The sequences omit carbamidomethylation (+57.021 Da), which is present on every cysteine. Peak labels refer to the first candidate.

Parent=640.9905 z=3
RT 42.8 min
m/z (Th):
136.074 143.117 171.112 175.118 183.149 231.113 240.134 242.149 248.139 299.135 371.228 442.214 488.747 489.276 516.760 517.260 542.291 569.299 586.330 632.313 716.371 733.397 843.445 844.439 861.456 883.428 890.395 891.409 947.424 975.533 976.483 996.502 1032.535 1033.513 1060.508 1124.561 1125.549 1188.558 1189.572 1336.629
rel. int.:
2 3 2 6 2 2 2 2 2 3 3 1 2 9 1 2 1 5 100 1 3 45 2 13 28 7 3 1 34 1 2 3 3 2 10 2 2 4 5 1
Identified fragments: y_1 +R = 175.118, y_4 +SNL = 489.276, y_5 +P = 586.330, y_6 +F = 733.397, y_7 +Q = 861.456, b_3 +KEL = 371.228, b_6 +GGG = 542.291, b_10 = 890.395, b_11 +G = 947.424, b_12 +L = 1060.508, b_13 +Q = 1188.558, y_5-NH3 = 569.299, y_6-NH3 = 716.371, y_7-H2O = 843.445, y_7-NH3 = 844.439, b_2-H2O = 240.134, b_11-CH4SO = 883.428, b_12-CH4SO = 996.502, b_13-CH4SO = 1124.561, internal LG-CO = 143.117, internal LG = 171.112, internal LQ = 242.149, internal PSN = 299.135
Call: KELGGGSM[+15.9949]GGGLQFPSNLR 99%
PTMs: oxidation on M8 | Theoretical neutral mass: 1919.9523 Da | Precursor error: -1.4 ppm | Share of listed intensity explained: 90% | Backbone bonds with an ion: 9 of 18 | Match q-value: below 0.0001 | Observed mass: 1919.950 Da | Stretches of unproven order: K1-L3, S7-G10, S16-L18

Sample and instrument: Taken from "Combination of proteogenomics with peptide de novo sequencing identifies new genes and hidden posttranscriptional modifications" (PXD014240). Origin (species): Sordaria macrospora. Sample conditions: strain: R19027 (wild type); genotype: wild type; genome: PRJNA391581; material: mycelium; time: 7 days; medium: BMM liquid medium; method: trypsin digestion, pH 8. Digested with trypsin.